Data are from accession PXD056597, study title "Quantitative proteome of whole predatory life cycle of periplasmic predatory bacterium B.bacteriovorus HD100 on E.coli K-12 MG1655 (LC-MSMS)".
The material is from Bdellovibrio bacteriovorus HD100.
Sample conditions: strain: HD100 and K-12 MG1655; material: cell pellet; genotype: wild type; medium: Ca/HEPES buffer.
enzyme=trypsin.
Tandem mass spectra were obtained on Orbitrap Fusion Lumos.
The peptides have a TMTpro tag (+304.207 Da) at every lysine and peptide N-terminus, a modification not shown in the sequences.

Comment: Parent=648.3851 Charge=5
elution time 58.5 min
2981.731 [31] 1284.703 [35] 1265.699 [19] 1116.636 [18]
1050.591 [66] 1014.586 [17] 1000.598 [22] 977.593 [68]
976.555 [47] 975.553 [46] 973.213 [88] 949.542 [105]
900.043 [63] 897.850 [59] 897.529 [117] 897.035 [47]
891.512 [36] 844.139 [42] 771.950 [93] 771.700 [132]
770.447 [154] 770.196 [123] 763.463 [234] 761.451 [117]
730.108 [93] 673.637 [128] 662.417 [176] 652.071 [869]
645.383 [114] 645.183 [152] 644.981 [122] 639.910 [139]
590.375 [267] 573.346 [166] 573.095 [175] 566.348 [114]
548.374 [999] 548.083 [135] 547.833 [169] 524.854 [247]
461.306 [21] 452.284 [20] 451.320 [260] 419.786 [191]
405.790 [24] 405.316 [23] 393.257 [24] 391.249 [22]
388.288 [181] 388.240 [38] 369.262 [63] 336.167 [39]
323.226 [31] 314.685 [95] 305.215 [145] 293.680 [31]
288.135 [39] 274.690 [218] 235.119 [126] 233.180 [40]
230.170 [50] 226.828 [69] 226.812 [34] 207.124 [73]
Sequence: KTPIMVNEKPHTWTNPK
How sure: confident
Competing matches: none found
Modifications: only the fixed ones
Chemical formula: C123[13C]28H245N29[15N]8O37S
Theoretical neutral mass: 3236.8850 Da
Explained intensity: 64%
Bonds covered: 13 of 16
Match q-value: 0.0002
Peaks accounted for:
* 548.374 = y(2)
* 652.071 = b(9)+++
* 590.375 = b(5)++
* 451.320 = y(1)
* 524.854 = b(4)++
* 763.463 = y(4)
* 274.690 = y(2)++
* 419.786 = b(2)++
* 662.417 = y(3)
* 645.183 = precursor-NH3^5 isotope
* 305.215 = cleaved tag
* 639.910 = b(6)++
* 235.119 = int(PH)
* 644.981 = precursor-NH3^5
* 761.451 = b(8)++
* 645.383 = y(3)-NH3
* 949.542 = y(5)
* 730.108 = b(11)+++
* 207.124 = int(PH-CO)
* 1050.591 = y(6)
* 369.262 = b(1)++
* 336.167 = int(PHT)
* 288.135 = int(TW)
* 1284.703 = y(8)